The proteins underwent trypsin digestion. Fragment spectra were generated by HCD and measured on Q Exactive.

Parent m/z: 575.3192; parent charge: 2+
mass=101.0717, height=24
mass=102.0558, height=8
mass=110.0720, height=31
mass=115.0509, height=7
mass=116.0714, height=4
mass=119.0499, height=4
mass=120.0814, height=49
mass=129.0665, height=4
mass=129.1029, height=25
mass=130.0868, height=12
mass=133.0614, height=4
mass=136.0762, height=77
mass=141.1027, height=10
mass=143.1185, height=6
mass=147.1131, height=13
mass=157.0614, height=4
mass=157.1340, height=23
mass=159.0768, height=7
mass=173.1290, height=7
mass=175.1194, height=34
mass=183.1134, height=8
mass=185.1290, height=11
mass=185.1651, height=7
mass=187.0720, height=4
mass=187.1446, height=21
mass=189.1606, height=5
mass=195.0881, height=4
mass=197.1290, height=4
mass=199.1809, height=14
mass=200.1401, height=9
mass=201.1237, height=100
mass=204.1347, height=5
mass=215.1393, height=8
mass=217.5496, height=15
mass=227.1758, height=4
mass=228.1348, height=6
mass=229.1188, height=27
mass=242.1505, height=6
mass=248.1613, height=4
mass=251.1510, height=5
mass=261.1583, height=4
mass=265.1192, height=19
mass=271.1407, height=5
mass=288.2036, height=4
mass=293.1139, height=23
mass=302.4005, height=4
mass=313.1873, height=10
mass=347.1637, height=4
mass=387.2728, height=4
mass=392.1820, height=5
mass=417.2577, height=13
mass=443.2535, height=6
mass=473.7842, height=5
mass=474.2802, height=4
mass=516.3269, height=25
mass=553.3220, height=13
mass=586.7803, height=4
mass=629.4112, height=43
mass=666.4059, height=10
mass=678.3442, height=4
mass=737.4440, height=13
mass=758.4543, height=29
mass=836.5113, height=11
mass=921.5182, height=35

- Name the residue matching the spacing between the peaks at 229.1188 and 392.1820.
  The residue mass of tyrosine (Y) is 163.0633, which matches the gap of 163.0632.

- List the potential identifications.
  DIYELVK[+114.0429]R - 0.99

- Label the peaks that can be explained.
  E immonium at 102.0558, Y immonium at 136.0762, y1 at 175.1194, a2 at 201.1237, b2 at 229.1188, internal-YE-CO at 265.1192, internal-YE at 293.1139, b3 at 392.1820, y2 at 417.2577, y3 at 516.3269, y4 at 629.4112, y5 at 758.4543, y6 at 921.5182
Probable co-eluting peptide: ALQVALGAHLR, 2+, precursor 574.85. Ions: b2 at 185.1290, y2 at 288.2036, b3 at 313.1873, y5 at 553.3220, y6 at 666.4059, y7 at 737.4440, y8 at 836.5113